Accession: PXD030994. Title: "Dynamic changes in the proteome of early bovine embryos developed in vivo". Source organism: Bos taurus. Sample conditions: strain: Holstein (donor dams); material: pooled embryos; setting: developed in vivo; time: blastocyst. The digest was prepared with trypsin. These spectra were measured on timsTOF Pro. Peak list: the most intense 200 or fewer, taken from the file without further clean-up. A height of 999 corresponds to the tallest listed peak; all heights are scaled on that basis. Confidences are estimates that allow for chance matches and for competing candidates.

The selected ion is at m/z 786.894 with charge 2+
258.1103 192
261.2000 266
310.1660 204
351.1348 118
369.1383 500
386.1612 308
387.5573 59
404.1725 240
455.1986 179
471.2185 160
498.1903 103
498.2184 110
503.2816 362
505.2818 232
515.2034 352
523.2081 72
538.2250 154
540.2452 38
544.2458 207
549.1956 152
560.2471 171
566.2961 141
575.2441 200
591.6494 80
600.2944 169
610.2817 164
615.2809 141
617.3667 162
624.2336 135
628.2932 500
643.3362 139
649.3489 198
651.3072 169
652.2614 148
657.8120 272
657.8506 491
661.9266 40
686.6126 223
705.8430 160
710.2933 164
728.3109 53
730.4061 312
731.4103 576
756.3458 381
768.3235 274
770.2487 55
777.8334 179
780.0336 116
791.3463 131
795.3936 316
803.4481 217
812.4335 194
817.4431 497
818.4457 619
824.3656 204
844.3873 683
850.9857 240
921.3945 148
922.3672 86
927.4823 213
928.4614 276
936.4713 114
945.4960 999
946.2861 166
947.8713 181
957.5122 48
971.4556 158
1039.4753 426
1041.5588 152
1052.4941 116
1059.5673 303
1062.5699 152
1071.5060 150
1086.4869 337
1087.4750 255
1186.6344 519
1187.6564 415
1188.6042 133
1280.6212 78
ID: EEQQLQSNINELK [very high, 99%]
Modified residues: none; Chemical formula: C65H109N19O26; Monoisotopic mass: 1571.7791 Da; Share of listed intensity explained: 35%; Cleavages seen: 7 of 12; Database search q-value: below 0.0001; Observed mass: 1571.773 Da; Stretches of unproven order: N8-I9, N10-K13
Peak identities: y8 = 945.4960, y10 = 1186.6344, b3-H2O = 369.1383, b5 = 628.2932, y7 = 817.4431, y11++ = 657.8506, b6 = 756.3458, y4 = 503.2816, b4 = 515.2034, y6 = 730.4061, y8-NH3 = 928.4614, y8-H2O = 927.4823, y11-NH3++ = 649.3489, a5 = 600.2944, b5-H2O = 610.2817, int. NINE = 471.2185, y9-NH3 = 1041.5588, b9-H2O = 1052.4941, b4-NH3 = 498.1903